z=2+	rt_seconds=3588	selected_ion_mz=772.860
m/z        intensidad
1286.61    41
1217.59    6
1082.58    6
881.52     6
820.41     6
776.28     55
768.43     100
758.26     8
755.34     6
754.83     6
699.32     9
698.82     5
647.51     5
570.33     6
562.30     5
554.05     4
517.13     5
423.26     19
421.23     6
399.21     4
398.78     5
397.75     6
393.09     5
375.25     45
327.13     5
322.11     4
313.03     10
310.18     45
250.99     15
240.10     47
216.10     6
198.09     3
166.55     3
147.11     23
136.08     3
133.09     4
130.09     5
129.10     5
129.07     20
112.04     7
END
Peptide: (+43.01)-NTC(+57.02)EDIAQFLYK
Match probability: 0.99
Modifications: carbamylation on the N-terminus and carbamidomethylation on C3
Molecular formula: C67H101N17O23S
Bonds covered: 5 of 11
Source protein: Cytohesin-1 (CYTH1, Q15438)
Protein positions: 92-103
Neutral mass: 1543.705 Da
Fragment assignments: 310.18 (y2) | 1286.61 (y10) | 147.11 (y1) | 423.26 (y3) | 570.33 (y4) | 129.10 (y1-H2O) | 130.09 (y1-NH3) | 136.08 (imm Y)

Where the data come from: Derived from Homo sapiens. The proteins were cleaved with trypsin. Fragmentation used: HCD.